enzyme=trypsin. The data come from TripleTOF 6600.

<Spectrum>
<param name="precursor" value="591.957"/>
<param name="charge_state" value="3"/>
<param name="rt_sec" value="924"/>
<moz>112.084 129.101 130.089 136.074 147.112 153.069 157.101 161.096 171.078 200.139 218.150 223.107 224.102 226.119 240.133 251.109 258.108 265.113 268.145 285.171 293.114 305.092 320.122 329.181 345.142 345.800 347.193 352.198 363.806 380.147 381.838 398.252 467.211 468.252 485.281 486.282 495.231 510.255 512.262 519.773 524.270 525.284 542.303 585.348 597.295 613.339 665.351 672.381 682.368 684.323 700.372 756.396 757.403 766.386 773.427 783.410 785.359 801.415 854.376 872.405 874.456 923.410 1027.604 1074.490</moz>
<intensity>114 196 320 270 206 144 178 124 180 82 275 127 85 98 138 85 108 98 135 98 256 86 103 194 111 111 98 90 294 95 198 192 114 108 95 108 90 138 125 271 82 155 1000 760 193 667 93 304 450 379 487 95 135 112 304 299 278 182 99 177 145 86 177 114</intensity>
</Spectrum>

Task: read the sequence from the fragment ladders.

The precursor, m/z 591.957 with charge state 3+, has neutral mass 1772.849 Da.

y ladder from the C-terminus, baseline water + proton = 19.018:
y1 147.112: +128.094 = K
y2 218.150: +71.038 = A
y3 347.193: +129.043 = E
y4 510.255: +163.062 = Y
y5 597.295: +87.040 = S
y6 684.323: +87.028 = S
y7 785.359: +101.036 = T
y8 872.405: +87.046 = S
y10 1074.490: +202.085 = a gap that may be A + M, or C + V, or T + T (this step gives no order)
What remains between the final y ion and the whole peptide (MH+)? 699.37 = a gap that this step does not resolve

Beginning at a proton (1.007), read the b ions from the N-terminus:
b2 285.171: +284.164 = a gap that may be Q + R (this step gives no order)
b3 398.252: +113.081 = L/I
b4 485.281: +87.029 = S
b5 542.303: +57.022 = G
b6 613.339: +71.036 = A
b7 700.372: +87.033 = S
b8 801.415: +101.043 = T

Between the cleavages of b 801.415 and y 872.405, by the precursor mass: 101.04 = T

So far the sequence reads [gap 284.164]LSGASTTSTSSYEAK, with masses in place of the unread parts. Mass does not tell L from I, so L stands for either.

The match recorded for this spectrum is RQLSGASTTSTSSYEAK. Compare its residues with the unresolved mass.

284.164: RQ, 284.160 by calculation
Calculated mass 1772.854 Da; observed 1772.849 Da.

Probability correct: 0.99
Peak annotations: y1-H2O at 129.101, y1-NH3 at 130.089, imm(Y) at 136.074, y1 at 147.112, y2-H2O at 200.139, y2 at 218.150, b2-NH3 at 268.145, b2 at 285.171, int. YE at 293.114, y3-H2O at 329.181, y3 at 347.193, int. SYE at 380.147, b3 at 398.252, b4-NH3 at 468.252, b4 at 485.281, y4 at 510.255, b5-NH3 at 525.284, b5 at 542.303, a6 at 585.348, y5 at 597.295, b6 at 613.339, a7 at 672.381, b7-H2O at 682.368, y6 at 684.323, b7 at 700.372, a8 at 773.427, b8-H2O at 783.410, y7 at 785.359, b8 at 801.415, y8-H2O at 854.376, y8 at 872.405, y10 at 1074.490